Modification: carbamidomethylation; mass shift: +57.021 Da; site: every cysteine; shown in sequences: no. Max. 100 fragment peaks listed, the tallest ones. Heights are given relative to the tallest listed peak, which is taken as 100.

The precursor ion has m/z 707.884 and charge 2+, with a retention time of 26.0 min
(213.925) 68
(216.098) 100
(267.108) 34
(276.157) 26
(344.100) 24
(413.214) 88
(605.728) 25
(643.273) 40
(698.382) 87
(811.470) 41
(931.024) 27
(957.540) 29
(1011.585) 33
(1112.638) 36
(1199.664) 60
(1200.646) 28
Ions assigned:
y2 +EK	276.157
y3 +H	413.214
y6 +SVV	698.382
y7 +L	811.470
y8 +K(+72.02)	1011.585
y9 +T	1112.638
y10 +S	1199.664
b2 +SQ	216.098
internal HE	267.108
Best match: SQSTK(+72.02)LSVVHEK (90%)
Modifications: lactylation on K5
Explained intensity: 68%
Bonds covered: 7 of 11
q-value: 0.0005
Organism: Homo sapiens
Measured neutral mass: 1413.753 Da
Order taken from the database: S1-Q2, S7-V9, E11-K12

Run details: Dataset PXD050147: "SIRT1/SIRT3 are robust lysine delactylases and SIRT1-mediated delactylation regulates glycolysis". The sample under study is from Homo sapiens. Sample details: strain: HepG2; material: cells; health: hepatoblastoma; genotype: wild type; extract: lysine lactylation peptide enrichment (pan anti-Kla). The proteins had been digested by trypsin. Recorded with HCD fragmentation (instrument: Q Exactive HF).